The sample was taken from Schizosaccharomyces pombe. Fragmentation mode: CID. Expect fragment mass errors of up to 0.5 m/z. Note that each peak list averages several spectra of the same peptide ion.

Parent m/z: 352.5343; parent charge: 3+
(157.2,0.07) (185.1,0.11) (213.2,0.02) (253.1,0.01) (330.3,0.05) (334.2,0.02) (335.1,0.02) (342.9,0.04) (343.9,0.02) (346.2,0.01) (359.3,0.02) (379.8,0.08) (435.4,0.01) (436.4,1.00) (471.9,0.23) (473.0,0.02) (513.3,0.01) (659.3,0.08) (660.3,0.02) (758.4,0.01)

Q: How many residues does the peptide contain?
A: Peptide length = 9 residues.

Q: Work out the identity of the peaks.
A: 436.4 is y7^2 | 471.9 is y8^2 | 185.1 is b2 | 379.8 is y6^2 | 659.3 is y5 | 157.2 is a2 | 330.3 is y5^2 | 359.3 is y3 | 660.3 is y5+i | 758.4 is y6

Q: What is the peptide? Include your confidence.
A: LALVYHPDK
How sure: 99%

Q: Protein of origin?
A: DnaJ homolog subfamily C member 7 homolog (SPBC543.02c, Q9HGM9), residues 372 to 380.

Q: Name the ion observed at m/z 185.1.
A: The ion at m/z 185.1 is b2, corresponding to the first 2 residues (LA), charge 1+.

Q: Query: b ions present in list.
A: b2.